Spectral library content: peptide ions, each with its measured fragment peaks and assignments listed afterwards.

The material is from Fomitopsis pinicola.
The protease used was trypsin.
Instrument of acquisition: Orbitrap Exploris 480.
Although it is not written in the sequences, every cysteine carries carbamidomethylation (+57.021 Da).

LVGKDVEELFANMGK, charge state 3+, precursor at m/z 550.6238
120.08:86 <Imm-F>
129.10:60 <y1-18>
130.09:7 <y1-17>
136.08:7
139.09:4
141.10:5
147.11:10 <y1>
185.16:100 <a2>
185.18:7
186.09:8 <int(AN)>
186.12:39 <y2-18>
187.11:9 <y2-17>
191.12:6 <int(FA-28)>
204.13:31 <y2>
213.16:21 <b2>
215.10:5 <int(DV)>
219.11:8 <int(FA)>
226.55:98
233.17:6 <int(LF-28)>
261.16:7 <int(LF)>
283.14:6
301.15:18 <int(GKD)>
333.16:17 <int(FAN)>
334.17:6 <y6^2+>
335.17:38 <y3>
372.23:8
400.22:16 <int(VGKD)>
406.41:4
412.18:7
432.19:10 <y4-17>
440.70:4
446.24:5 <int(LFAN)>
449.22:34 <y4>
473.19:6 <int(DVEE)>
501.27:6
513.30:6 <b5>
520.25:66 <y5>
522.26:4
529.26:15
610.31:4
612.38:6 <b6>
630.32:5
632.29:5
640.30:7
658.30:20
659.32:6
667.32:75 <y6>
691.34:5
719.35:8 <y13^2+>
719.86:9 <y13^2+ iso1>
741.41:13 <b7>
757.38:5
771.39:9
780.41:16 <y7>
870.45:29 <b8>
881.49:5
891.45:5
909.46:13 <y8>
963.92:4
983.54:10 <b9>
1038.49:15 <y9>
1137.55:6 <y10>
1252.60:14 <y11>
1516.56:4
Conf.: 99%